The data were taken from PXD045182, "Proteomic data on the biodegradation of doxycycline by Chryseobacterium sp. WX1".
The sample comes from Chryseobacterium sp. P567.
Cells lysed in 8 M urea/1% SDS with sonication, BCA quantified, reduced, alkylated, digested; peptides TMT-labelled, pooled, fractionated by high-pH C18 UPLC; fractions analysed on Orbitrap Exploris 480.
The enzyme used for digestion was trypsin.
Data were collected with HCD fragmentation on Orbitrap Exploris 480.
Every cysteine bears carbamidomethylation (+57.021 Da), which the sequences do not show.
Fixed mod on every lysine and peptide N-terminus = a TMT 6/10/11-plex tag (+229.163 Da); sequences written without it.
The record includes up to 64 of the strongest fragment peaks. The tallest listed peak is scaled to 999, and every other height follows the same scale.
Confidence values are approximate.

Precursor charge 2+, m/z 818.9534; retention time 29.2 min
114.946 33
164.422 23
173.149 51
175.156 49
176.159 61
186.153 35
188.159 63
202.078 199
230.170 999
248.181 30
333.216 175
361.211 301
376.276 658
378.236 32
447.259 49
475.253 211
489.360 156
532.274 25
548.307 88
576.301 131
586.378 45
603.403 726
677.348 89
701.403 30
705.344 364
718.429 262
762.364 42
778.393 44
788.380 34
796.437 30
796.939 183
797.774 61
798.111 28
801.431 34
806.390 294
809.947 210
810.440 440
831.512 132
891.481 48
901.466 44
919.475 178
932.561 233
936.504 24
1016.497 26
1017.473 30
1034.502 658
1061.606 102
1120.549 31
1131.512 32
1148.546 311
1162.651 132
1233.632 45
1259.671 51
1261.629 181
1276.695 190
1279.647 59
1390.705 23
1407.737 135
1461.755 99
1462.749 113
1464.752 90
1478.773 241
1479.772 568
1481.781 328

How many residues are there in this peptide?
Length: 10 residues.

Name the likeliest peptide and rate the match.
- MNTETIDNIK - firm

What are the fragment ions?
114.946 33 unassigned
164.422 23 unassigned
173.149 51 unassigned
175.156 49 unassigned
176.159 61 unassigned
186.153 35 unassigned
188.159 63 unassigned
202.078 199 unassigned
230.170 999 cleaved tag
248.181 30 unassigned
333.216 175 a1+
361.211 301 b1+
376.276 658 y1+
378.236 32 unassigned
447.259 49 a2+
475.253 211 b2+
489.360 156 y2+
532.274 25 unassigned
548.307 88 a3+
576.301 131 b3+
586.378 45 y3-NH3+
603.403 726 y3+
677.348 89 a4+
701.403 30 y4-NH3+
705.344 364 b4+
718.429 262 y4+
762.364 42 unassigned
778.393 44 a5+
788.380 34 b5-H2O+
796.437 30 unassigned
796.939 183 unassigned
797.774 61 unassigned
798.111 28 unassigned
801.431 34 unassigned
806.390 294 b5+
809.947 210 precursor-H2O++
810.440 440 precursor-NH3++
831.512 132 y5+
891.481 48 a6+
901.466 44 b6-H2O+
919.475 178 b6+
932.561 233 y6+
936.504 24 unassigned
1016.497 26 b7-H2O+
1017.473 30 b7-NH3+
1034.502 658 b7+
1061.606 102 y7+
1120.549 31 a8+
1131.512 32 b8-NH3+
1148.546 311 b8+
1162.651 132 y8+
1233.632 45 a9+
1259.671 51 y9-NH3+
1261.629 181 b9+
1276.695 190 y9+
1279.647 59 unassigned
1390.705 23 unassigned
1407.737 135 unassigned
1461.755 99 unassigned
1462.749 113 unassigned
1464.752 90 unassigned
1478.773 241 unassigned
1479.772 568 unassigned
1481.781 328 unassigned

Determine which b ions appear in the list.
b1, b2, b3, b4, b5, b6, b7, b8 and b9.

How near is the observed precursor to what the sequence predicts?
m/z (calc) = 818.9527; error = +0.9 ppm.

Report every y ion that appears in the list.
y1, y2, y3, y4, y5, y6, y7, y8 and y9.